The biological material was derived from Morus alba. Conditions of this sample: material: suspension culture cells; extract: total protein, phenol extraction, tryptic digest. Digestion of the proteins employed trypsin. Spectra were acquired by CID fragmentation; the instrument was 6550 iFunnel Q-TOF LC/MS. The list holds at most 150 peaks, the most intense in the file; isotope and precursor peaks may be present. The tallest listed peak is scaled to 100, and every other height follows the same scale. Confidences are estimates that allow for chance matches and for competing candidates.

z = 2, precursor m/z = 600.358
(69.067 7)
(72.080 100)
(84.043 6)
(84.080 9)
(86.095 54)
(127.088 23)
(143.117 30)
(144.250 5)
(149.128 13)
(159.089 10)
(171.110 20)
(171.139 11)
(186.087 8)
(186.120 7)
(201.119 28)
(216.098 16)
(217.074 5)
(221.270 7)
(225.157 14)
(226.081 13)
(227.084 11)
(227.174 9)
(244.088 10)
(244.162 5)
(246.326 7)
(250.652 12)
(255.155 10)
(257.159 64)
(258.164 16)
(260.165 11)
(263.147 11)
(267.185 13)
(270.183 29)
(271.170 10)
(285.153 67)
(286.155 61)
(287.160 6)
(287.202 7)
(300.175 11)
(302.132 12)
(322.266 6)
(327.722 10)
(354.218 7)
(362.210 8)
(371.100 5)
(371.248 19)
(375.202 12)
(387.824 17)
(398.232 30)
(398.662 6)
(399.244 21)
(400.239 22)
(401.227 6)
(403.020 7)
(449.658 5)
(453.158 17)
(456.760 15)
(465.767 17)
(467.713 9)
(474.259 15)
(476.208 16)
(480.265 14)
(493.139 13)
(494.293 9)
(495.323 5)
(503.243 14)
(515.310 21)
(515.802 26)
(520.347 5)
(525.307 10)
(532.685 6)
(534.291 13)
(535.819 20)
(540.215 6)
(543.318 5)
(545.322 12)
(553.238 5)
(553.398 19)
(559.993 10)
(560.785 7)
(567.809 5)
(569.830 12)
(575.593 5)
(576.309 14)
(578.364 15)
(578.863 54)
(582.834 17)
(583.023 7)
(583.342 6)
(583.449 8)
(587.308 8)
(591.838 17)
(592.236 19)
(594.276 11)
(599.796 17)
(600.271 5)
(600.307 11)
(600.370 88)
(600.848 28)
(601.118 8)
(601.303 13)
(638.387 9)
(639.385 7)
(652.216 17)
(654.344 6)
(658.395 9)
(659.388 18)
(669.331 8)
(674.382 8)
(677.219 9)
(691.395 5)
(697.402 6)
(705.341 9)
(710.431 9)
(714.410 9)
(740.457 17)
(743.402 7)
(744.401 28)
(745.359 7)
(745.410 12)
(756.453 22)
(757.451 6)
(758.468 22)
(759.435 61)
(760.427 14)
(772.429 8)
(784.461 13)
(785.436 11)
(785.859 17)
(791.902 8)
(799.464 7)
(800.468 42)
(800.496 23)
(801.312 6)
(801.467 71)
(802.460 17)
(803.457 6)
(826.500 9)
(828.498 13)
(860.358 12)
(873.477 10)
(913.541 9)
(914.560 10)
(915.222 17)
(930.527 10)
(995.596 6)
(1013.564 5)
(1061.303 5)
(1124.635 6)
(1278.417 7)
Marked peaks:
y3+ +EAR: 375.202
y4+ +V: 474.259
y6+ +LA: 658.395
y7+ +T: 759.435
y8+ +K[Carbamyl]: 930.527
y8++: 465.767
y9++ +V: 515.310
b2+ +GI: 171.110
b3+ +V: 270.183
y8-H2O++: 456.760
b5-NH3+: 525.307
b6-NH3+: 638.387
a2+: 143.117
precursor-NH3++: 591.838
imm. V: 72.080
imm. L/I: 86.095
b6-NH3+ 13C: 639.385
Candidates:
#1 GIVK[Carbamyl]TLAVEAR (90%)
Elemental formula: C52H94N16O16; Monoisotopic mass: 1198.7034 Da; Bond coverage: 6 of 10; Protein: Beta-galactosidase (L484_008787, W9SXA5)